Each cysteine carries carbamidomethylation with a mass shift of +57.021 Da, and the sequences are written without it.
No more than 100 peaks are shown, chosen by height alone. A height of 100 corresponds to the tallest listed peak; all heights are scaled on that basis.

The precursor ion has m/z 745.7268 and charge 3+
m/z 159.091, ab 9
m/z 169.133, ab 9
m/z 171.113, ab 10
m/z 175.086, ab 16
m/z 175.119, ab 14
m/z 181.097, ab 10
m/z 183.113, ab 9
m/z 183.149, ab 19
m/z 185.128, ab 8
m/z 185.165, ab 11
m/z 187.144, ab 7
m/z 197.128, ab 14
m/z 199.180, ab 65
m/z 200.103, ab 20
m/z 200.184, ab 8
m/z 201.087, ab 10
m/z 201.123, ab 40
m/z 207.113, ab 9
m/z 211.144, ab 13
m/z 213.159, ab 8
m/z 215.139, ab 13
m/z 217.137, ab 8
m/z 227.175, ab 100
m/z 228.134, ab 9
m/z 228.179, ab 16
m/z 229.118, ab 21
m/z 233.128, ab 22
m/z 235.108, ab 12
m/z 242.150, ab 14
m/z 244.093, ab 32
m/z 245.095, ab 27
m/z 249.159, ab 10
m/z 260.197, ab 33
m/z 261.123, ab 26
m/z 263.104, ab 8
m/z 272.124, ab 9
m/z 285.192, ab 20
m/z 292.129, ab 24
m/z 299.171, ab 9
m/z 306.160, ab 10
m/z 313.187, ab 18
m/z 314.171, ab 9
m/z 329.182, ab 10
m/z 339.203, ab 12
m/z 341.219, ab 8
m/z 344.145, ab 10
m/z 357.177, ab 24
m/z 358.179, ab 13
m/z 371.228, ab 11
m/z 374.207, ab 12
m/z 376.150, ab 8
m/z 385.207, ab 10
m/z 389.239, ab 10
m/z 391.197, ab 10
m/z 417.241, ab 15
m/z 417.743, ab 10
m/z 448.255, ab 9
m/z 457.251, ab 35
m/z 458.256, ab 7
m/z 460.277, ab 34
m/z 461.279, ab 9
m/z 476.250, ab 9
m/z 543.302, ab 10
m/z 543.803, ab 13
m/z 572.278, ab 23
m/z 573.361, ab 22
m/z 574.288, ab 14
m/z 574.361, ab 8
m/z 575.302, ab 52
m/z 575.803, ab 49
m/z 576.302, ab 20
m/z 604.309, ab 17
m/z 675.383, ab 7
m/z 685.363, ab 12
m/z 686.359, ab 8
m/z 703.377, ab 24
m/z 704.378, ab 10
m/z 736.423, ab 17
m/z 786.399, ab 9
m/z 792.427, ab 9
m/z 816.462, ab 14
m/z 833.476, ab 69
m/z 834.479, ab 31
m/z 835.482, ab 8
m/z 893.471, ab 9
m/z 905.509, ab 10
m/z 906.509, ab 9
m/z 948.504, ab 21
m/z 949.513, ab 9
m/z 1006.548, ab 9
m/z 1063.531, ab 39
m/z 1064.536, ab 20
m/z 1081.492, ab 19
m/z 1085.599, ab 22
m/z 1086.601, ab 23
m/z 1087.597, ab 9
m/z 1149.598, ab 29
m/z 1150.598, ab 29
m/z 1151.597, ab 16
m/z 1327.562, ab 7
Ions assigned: 260.197 y2 +LK | 389.239 y3 +E | 460.277 y4 +A | 573.361 y5 +I | 736.423 y6 +Y | 833.476 y7 +P | 417.241 y7 2+ | 948.504 y8 +D | 1063.531 y9 +D | 200.103 b3 +AAG | 313.187 b4 +L | 476.250 b5 +Y | 604.309 b6 +Q | 703.377 b7 +V | 816.462 b8 +I | 371.228 y3-H2O | 685.363 b7-H2O | 285.192 a4 | 448.255 a5 | 675.383 a7 | 242.150 internal AGL | 244.093 internal GAD | 314.171 internal IAE | 341.219 internal QVI | 344.145 internal DID | 357.177 internal IGAD | 374.207 internal PYI | 376.150 internal DPY | 391.197 internal YQV | 574.288 internal PYIAE | 358.179 internal IGAD isotope | 417.743 y7 2+ isotope | 461.279 y4 isotope | 574.361 y5 isotope | 704.378 b7 isotope | 834.479 y7 isotope | 835.482 y7 2nd isotope | 949.513 y8 isotope | 1064.536 y9 isotope
Candidate sequences:
  AAGLYQVIGADIDDPYIAELK - 99%
Formula: C102H159N23O33
Calculated mass: 2234.1471 Da
Precursor mass error: +5.1 ppm
From protein: Phosphoglucomutase (pgcA_2, C7G8F2)
Position in protein: 194-214

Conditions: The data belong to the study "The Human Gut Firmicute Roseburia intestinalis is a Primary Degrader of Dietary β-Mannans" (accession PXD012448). Sample source (organism): Roseburia intestinalis L1-82. Recorded for this sample: strain: L1-82; genome: PRJNA30005; medium: YCFA with 0.5% glucose; time: mid-exponential phase. Enzymatic digestion was performed using trypsin. Peptides were fragmented with HCD and the spectra were recorded on Q Exactive.